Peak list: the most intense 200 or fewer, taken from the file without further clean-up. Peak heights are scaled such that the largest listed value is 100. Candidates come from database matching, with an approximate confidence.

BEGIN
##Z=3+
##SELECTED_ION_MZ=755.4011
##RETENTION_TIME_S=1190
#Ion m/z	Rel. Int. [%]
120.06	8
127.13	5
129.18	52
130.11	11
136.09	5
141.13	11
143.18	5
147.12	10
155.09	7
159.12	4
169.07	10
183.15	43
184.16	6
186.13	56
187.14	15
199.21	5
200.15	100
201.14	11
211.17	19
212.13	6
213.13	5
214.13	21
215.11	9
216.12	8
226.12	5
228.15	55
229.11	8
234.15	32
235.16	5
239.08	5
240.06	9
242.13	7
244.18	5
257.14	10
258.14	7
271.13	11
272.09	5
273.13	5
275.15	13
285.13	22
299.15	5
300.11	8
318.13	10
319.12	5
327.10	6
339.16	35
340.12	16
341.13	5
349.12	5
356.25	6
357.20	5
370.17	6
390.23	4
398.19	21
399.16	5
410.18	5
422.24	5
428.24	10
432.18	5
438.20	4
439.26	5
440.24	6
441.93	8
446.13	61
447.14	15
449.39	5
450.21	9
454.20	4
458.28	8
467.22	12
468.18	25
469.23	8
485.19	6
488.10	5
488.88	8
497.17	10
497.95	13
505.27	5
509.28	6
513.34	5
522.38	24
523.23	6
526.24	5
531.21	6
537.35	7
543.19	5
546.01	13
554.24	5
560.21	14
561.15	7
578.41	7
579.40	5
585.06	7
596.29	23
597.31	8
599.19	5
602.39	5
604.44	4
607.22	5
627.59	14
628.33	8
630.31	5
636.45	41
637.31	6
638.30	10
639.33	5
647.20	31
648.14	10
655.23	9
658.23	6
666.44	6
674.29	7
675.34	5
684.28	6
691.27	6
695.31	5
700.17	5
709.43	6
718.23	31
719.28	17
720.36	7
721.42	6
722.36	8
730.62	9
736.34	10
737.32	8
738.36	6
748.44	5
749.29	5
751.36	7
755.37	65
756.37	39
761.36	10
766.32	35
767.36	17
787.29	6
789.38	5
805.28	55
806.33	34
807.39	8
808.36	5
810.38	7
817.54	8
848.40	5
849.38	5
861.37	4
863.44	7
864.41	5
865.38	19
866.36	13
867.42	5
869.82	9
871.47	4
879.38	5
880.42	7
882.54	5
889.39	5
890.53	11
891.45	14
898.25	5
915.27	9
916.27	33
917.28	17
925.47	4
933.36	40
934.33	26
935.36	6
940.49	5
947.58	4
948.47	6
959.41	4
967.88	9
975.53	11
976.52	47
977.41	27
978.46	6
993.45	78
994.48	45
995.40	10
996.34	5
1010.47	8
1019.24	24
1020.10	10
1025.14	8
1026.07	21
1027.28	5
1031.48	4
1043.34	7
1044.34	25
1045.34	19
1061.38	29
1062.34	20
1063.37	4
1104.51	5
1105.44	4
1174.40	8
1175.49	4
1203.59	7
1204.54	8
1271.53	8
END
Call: NIGLKPIEQPLQQSASNPDSK
Est. probability: 99%
Alternative assignments: -
Modified residues: none
Formula: C97H162N28O34
Calculated monoisotopic mass: 2263.1808 Da
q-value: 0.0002
Precursor neutral mass: 2263.181 Da
Residues the ladder does not order: N1-I2, P6-I7
Fragment matches: y1 147.12, b2 228.15, y2 234.15, a3 257.14, b3 285.13, y3 349.12, b4 398.19, b4 iso1 399.16, y4 446.13, y4 iso1 447.14, y9^2+ 467.22, b9^2+ 497.17, b5 526.24, b10^2+ 546.01, y5 560.21, y12^2+ 636.45, y6 647.20, y6 iso1 648.14, y7 718.23, y7 iso1 719.28, b13^2+ 730.62, b7 736.34, y8-18 787.29, y8 805.28, y8 iso1 806.33, b8-17 848.40, b8 865.38, b8 iso1 866.36, y16^2+ 869.82, y9-17 916.27, y9-17 iso1 917.28, y9 933.36, y9 iso1 934.33, b9 993.45, b9 iso1 994.48, y19^2+ 1019.24, y10-17 1044.34, y10-17 iso1 1045.34, y10 1061.38, y10 iso1 1062.34, y11 1174.40, y11 iso1 1175.49, b11 1203.59, y12 1271.53

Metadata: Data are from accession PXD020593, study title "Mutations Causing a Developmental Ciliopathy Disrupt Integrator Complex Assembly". The study's record names Drosophila melanogaster and Homo sapiens. The proteins underwent trypsin digestion. Spectrometer: Orbitrap Fusion. Low-resolution MS/MS; allow 0.5 m/z on fragment masses.